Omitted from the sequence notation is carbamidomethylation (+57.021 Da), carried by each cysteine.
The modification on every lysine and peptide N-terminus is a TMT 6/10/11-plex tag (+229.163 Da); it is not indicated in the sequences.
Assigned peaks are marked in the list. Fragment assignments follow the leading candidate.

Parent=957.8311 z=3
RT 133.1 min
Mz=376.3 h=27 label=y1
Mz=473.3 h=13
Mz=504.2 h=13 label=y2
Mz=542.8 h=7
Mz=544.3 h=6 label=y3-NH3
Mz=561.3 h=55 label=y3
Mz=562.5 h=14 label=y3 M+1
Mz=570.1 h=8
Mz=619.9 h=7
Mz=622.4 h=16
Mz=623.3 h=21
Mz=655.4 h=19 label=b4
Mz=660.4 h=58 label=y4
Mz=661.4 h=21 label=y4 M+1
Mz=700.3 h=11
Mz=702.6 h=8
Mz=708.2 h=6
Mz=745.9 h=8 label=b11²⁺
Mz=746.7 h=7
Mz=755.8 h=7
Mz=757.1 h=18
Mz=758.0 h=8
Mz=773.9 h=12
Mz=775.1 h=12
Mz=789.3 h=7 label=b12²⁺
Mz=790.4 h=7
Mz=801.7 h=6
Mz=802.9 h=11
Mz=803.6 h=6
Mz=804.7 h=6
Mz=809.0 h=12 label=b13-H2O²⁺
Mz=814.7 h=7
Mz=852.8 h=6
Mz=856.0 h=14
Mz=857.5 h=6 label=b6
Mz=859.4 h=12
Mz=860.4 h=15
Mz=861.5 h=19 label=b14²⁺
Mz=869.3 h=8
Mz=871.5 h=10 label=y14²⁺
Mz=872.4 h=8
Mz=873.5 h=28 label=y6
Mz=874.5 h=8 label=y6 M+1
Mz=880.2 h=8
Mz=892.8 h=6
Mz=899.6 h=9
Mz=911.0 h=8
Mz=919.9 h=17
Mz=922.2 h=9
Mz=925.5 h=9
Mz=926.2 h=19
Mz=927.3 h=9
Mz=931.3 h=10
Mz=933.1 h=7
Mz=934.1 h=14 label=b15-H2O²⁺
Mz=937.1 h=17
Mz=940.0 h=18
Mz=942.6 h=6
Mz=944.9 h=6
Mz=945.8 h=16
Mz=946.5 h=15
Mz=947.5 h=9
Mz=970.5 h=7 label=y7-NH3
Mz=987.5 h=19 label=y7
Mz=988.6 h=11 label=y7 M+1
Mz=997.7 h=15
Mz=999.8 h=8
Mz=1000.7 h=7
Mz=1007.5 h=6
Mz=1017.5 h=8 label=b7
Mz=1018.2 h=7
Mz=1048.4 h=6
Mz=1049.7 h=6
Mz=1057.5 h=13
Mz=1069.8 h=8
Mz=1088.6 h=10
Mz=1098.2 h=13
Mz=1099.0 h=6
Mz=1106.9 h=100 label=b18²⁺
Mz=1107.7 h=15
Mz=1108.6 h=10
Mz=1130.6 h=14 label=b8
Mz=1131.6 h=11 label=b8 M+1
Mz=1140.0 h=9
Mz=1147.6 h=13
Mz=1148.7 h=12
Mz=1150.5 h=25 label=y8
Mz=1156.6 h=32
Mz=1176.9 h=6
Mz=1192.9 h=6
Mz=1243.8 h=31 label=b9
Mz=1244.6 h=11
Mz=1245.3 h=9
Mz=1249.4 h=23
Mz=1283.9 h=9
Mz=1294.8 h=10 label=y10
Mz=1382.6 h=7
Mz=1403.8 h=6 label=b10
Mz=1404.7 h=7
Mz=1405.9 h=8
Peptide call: LQALSDCLLCSSGSYNNVVGQK
Certainty: near certain
Other candidates: none
Chemical formula: C116[13C]8H205N31[15N]2O40S2
Intensity explained: 43%
Bond coverage: 15 of 21
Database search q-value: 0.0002
Protein match: Myosin-2 heavy chain (PAPYR_185, A0ABQ8UV24)
Location: 5318-5339

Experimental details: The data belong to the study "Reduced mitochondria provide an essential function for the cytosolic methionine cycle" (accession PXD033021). Organism of origin: Paratrimastix pyriformis. Recorded for this sample: material: cells; tmt channels: differential centrifugation subcellular fractions (LOPIT). Digestion enzyme: trypsin. Fragment spectra were generated by CID and measured on Orbitrap Fusion. Fragment tolerance: 0.5 m/z.